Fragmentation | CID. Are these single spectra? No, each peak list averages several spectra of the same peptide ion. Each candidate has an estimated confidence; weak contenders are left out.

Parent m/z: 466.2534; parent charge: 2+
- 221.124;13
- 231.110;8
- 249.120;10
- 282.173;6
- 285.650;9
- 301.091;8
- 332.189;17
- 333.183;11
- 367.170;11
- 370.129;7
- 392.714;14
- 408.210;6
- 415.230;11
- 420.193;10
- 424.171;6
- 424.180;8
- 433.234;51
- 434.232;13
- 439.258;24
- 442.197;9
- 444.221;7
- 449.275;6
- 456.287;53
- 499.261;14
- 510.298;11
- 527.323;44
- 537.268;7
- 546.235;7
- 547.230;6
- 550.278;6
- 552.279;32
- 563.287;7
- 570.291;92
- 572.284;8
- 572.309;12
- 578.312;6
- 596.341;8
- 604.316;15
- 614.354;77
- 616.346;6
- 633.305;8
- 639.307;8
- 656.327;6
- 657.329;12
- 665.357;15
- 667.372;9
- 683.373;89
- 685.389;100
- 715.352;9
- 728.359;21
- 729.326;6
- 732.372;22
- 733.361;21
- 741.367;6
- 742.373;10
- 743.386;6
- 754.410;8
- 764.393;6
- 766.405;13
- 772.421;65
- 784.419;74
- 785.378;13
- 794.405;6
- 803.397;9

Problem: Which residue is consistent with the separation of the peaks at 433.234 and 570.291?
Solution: It works out to 137.057, which fits histidine (H) (residue mass 137.059).

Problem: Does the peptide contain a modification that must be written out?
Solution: No.

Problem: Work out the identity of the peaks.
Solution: 332.189 [y4]; 433.234 [y5 +T]; 570.291 [y6 +H]; 285.650 [y6^2+]; 683.373 [y7 +I]; 784.419 [y8 +T]; 392.714 [y8^2+]; 249.120 [b2 +FT]; 499.261 [b4 +IH]; 657.329 [b6 +TG]; 728.359 [b7 +A]; 785.378 [b8 +G]; 415.230 [y5-H2O]; 552.279 [y6-H2O]; 665.357 [y7-H2O]; 333.183 [y7-H2O^2+]; 766.405 [y8-H2O]; 231.110 [b2-H2O]; 221.124 [a2]; 367.170 [int. HTGA]; 434.232 [y5 iso1]

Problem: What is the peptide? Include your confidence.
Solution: FTIHTGAGK, confident

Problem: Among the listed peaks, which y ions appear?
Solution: y4, y5, y6, y7 and y8.

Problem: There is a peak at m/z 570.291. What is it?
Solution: Peak m/z 570.291 -> y6: the last 6 residues (HTGAGK), charge 1+.

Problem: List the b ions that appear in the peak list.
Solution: b2, b4, b6, b7 and b8.